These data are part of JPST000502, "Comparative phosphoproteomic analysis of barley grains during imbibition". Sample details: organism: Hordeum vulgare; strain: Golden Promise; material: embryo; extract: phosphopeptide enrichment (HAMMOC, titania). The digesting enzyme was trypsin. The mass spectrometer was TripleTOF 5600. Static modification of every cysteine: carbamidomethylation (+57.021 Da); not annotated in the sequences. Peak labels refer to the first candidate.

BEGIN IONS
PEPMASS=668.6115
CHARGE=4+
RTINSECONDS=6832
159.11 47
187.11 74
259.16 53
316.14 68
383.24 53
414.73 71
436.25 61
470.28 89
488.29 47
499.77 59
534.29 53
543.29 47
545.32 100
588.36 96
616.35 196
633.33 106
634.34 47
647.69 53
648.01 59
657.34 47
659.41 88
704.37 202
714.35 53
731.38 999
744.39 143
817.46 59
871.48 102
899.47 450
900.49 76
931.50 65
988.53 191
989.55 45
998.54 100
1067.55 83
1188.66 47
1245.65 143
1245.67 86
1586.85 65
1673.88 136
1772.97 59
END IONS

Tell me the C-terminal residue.
Lysine (K).

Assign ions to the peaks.
383.24 is y3; 470.28 is y4; 633.33 is y5; 704.37 is y6; 817.46 is y7; 931.50 is y8; 988.53 is y9; 1245.65 is y12; 744.39 is y14^2; 1586.85 is y15; 1673.88 is y16; 1772.97 is y17; 647.69 is y19^3; 488.29 is b4; 545.32 is b5; 616.35 is b6; 731.38 is b7; 414.73 is b8^2; 899.47 is b9; 998.54 is b10; 499.77 is b10^2; 543.29 is b11^2; 657.34 is b13^2; 714.35 is b7-17; 1067.55 is b11-18; 534.29 is b11-18^2; 588.36 is a6; 871.48 is a9; 159.11 is int. VS-28; 187.11 is int. VS

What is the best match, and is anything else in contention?
  RFLAGADPAVSVELGSLGNLAYSHVK, 99%

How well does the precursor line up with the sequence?
Calc. m/z 668.6105, error +1.5 ppm.

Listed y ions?
y3, y4, y5, y6, y7, y8, y9, y12, y14, y15, y16, y17 and y19.